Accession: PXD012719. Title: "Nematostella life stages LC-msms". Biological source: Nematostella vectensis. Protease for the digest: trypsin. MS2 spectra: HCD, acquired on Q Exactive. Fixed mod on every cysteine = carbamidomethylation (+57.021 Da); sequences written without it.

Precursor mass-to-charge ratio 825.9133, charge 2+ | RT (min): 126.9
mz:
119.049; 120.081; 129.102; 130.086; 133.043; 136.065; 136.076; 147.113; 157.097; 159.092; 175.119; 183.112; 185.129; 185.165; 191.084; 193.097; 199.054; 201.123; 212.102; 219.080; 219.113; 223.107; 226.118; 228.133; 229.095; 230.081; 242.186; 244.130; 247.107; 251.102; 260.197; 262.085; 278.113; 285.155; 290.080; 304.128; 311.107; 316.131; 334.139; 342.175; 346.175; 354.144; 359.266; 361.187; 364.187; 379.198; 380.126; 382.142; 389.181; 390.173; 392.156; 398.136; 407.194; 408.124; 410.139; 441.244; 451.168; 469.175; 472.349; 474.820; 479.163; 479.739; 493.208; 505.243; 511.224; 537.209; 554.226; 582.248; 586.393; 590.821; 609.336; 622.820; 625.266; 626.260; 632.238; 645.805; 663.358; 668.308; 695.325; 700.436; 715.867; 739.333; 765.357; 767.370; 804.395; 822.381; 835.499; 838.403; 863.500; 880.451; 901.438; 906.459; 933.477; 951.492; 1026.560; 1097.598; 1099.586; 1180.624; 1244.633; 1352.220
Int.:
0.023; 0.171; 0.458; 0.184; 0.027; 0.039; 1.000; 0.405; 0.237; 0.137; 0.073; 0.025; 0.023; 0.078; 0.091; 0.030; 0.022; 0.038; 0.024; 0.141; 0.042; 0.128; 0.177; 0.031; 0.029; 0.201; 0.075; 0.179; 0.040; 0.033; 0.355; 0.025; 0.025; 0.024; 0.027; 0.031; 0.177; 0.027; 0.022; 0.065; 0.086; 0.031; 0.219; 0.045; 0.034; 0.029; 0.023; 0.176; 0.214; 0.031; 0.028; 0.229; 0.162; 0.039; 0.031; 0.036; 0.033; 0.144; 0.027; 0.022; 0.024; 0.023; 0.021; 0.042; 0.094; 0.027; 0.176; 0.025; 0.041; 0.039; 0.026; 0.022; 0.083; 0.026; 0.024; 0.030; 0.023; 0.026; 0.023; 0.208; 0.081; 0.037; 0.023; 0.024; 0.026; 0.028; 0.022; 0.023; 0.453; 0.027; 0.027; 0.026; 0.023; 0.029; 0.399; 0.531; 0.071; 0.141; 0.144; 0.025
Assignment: (+43.01)-LSYM(+15.99)AYYNNLVLK (fairly high, 90%)
Modifications: carbamylation on the N-terminus and oxidation on M4
Calculated monoisotopic mass: 1649.8123 Da
Mass error: -0.2 ppm
Explained intensity: 74%
Bond coverage: 12 of 12
Taxon: Nematostella vectensis
Peak labels:
129.102  a1
130.086  y1-NH3
136.076  immonium Y
147.113  y1
157.097  b1
191.084  int. M(+15.99)A-CO
219.080  int. M(+15.99)A
223.107  int. SY-CO
226.118  b2-H2O
228.133  int. NL
229.095  int. NN
242.186  y2-H2O
244.130  b2
251.102  int. SY
260.197  y2
278.113  int. YN
311.107  int. YM(+15.99)
342.175  int. NNL
359.266  y3
379.198  a3
380.126  int. SYM(+15.99)-H2O
382.142  int. YM(+15.99)A
389.181  b3-H2O
392.156  int. YNN
398.136  int. SYM(+15.99)
407.194  b3
441.244  int. NNLV
469.175  int. SYM(+15.99)A
472.349  y4
505.243  int. YNNL
554.226  b4
586.393  y5
590.821  y10-CH4SO^2
622.820  y10^2
625.266  b5
700.436  y6
863.500  y7
1026.560  y8
1097.598  y9
1244.633  y10